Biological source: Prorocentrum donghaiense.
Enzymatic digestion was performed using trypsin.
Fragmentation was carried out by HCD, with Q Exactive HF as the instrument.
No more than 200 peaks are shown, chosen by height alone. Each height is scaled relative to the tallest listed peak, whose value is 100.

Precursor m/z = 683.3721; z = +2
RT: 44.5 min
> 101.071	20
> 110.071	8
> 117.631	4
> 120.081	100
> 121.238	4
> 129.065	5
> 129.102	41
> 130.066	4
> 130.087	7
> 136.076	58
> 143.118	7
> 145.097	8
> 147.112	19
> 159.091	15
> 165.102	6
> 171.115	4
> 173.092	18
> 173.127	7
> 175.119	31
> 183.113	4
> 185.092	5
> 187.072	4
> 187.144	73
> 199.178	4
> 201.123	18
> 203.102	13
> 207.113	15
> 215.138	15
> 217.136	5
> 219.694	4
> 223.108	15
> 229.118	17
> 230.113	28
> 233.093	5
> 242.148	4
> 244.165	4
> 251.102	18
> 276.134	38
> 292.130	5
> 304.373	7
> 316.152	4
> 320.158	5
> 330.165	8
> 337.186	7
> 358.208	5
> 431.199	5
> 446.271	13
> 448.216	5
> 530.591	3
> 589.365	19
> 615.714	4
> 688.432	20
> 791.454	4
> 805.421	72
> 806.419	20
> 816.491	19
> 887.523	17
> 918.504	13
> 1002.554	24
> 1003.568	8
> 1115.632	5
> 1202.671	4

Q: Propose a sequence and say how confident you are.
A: YSLDAQVSTLLR (secure)

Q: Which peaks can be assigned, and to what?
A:
101.071,immonium Q
136.076,immonium Y
175.119,y1
223.108,a2
233.093,b2-H2O
251.102,b2
316.152,SLD internal
589.365,y5
688.432,y6
816.491,y7
887.523,y8
1002.554,y9
1115.632,y10
1202.671,y11

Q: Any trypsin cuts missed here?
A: No site was missed.

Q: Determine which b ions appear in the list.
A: b2.

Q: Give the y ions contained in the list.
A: y1, y5, y6, y7, y8, y9, y10 and y11.